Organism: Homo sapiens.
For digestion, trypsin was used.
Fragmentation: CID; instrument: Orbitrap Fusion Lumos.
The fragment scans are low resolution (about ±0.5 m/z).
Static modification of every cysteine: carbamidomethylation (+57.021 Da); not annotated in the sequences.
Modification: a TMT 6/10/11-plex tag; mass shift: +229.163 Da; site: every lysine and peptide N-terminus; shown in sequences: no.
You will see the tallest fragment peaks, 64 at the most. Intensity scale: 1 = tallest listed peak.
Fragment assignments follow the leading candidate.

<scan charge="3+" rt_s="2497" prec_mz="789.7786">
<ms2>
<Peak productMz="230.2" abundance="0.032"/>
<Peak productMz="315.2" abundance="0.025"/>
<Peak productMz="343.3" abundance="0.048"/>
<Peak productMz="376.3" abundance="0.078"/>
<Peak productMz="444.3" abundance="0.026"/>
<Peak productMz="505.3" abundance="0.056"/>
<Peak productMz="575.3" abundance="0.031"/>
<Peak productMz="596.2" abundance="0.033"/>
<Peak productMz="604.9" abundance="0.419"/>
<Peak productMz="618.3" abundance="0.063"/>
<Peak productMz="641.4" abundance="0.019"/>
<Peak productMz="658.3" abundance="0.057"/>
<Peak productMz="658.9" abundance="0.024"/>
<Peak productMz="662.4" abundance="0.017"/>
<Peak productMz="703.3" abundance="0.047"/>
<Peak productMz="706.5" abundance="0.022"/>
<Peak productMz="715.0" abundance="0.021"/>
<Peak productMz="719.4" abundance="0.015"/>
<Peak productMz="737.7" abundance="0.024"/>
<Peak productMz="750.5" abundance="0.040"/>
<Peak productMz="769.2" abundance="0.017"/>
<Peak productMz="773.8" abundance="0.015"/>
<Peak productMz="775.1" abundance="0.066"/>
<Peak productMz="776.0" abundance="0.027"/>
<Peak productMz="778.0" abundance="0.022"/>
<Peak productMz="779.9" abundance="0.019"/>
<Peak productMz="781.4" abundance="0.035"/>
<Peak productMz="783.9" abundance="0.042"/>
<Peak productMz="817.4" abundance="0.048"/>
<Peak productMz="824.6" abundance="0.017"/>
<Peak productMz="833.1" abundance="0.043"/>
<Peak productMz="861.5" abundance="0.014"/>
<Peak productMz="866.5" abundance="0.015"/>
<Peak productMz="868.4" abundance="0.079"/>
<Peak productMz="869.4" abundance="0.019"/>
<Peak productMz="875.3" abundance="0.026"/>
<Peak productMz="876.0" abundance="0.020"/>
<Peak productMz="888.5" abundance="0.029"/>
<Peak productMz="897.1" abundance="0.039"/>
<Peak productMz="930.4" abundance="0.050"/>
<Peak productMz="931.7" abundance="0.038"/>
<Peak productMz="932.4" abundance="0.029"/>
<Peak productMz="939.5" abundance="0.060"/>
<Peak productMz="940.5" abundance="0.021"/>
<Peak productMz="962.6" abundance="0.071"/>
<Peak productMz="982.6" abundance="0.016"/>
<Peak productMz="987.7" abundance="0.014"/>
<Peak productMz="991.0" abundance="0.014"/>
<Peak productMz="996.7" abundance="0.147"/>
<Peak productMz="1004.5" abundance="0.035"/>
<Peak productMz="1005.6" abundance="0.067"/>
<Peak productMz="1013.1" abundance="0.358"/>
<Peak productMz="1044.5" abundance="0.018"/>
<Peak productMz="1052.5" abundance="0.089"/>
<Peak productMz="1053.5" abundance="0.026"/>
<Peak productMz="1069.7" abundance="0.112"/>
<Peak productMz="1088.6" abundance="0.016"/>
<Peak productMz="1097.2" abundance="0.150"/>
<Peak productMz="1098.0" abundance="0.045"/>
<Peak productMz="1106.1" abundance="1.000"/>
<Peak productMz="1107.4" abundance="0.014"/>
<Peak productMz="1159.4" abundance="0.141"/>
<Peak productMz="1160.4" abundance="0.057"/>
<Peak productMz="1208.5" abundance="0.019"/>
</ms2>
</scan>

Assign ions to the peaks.
315.2 a1; 343.3 b1; 376.3 y1; 444.3 b2; 505.3 y2; 575.3 b3; 604.9 y8++; 618.3 y3; 658.3 b9++; 703.3 b4; 715.0 b10++; 750.5 b11++; 781.4 y4; 817.4 b5; 833.1 y12++; 868.4 y5; 869.4 y5 isotope; 875.3 b13++; 897.1 y13++; 930.4 b6; 939.5 y6; 940.5 y6 isotope; 962.6 y14++; 996.7 b15++; 1013.1 y15++; 1044.5 b7; 1052.5 y7; 1053.5 y7 isotope; 1159.4 b8; 1160.4 b8 isotope

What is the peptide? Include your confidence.
ITMQNLNDRLASYLEK (99%)

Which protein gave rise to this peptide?
Keratin, type I cytoskeletal 13 (KRT13, P13646), residues 106 to 121.

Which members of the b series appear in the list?
b1, b2, b3, b4, b5, b6, b7, b8, b9, b10, b11, b13 and b15.

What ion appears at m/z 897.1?
The ion y13++ accounts for m/z 897.1: the last 13 residues (QNLNDRLASYLEK), charge 2+.

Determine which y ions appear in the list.
y1, y2, y3, y4, y5, y6, y7, y8, y12, y13, y14 and y15.